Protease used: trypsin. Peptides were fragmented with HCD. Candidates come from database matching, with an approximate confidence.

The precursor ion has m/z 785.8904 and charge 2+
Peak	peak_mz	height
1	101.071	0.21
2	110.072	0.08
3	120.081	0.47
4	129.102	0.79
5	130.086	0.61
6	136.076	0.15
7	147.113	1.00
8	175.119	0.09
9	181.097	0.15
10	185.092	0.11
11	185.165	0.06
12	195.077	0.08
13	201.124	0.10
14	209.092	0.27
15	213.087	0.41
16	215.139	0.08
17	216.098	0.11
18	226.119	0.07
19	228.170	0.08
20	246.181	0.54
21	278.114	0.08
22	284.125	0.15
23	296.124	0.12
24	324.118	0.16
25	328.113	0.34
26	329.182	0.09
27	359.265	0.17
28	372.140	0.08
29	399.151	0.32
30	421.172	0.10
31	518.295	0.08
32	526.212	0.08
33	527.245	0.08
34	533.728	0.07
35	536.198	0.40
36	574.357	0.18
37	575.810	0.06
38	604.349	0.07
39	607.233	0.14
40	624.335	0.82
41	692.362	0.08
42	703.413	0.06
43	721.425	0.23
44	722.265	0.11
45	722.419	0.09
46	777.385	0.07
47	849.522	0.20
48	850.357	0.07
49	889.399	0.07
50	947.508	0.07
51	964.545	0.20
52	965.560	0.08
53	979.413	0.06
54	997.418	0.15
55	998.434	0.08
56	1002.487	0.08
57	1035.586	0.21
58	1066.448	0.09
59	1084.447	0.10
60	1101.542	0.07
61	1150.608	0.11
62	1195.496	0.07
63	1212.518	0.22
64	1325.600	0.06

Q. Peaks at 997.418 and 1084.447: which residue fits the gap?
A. The gap is 87.029, which matches serine (S), residue mass 87.032.

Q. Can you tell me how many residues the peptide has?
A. 14 residues long.

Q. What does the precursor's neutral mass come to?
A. 1569.766 Da, which is the difference m/z − 1.00728 multiplied by 2.

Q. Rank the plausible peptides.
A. {"[Gln->pyro-Glu]-QPDPDADKFSQLVK": "99%"}

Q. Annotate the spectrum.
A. {"y1": 147.113, "y2": 246.181, "y3": 359.265, "y5": 574.357, "y6": 721.425, "y7": 849.522, "y8": 964.545, "y9": 1035.586, "y9++": 518.295, "y10": 1150.608, "y10++": 575.810, "y11++": 624.335, "b2": 209.092, "b3": 324.118, "b4": 421.172, "b5": 536.198, "b6": 607.233, "b7": 722.265, "b8": 850.357, "b9": 997.418, "b10": 1084.447, "b11": 1212.518, "b12": 1325.600, "y1-H2O": 129.102, "y1-NH3": 130.086, "y2-H2O": 228.170, "y6-H2O": 703.413, "y8-NH3": 947.508, "b9-H2O": 979.413, "b10-H2O": 1066.448, "b10-H2O++": 533.728, "b11-NH3": 1195.496, "a2": 181.097, "a3": 296.124, "precursor-NH3++": 777.385, "PD-CO internal": 185.092, "PD internal": 213.087, "SQ internal": 216.098, "PDA internal": 284.125, "DPD internal": 328.113, "SQL internal": 329.182, "DPDA internal": 399.151, "PDADK internal": 527.245, "imm(Q)": 101.071, "imm(F)": 120.081}

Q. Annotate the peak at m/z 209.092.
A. m/z 209.092 corresponds to b2, i.e. the first 2 residues (QP), charge 1+.

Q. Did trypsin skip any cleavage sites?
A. 1 missed, following K8.

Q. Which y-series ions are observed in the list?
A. y1, y2, y3, y5, y6, y7, y8, y9, y10 and y11.

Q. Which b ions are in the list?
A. b2, b3, b4, b5, b6, b7, b8, b9, b10, b11 and b12.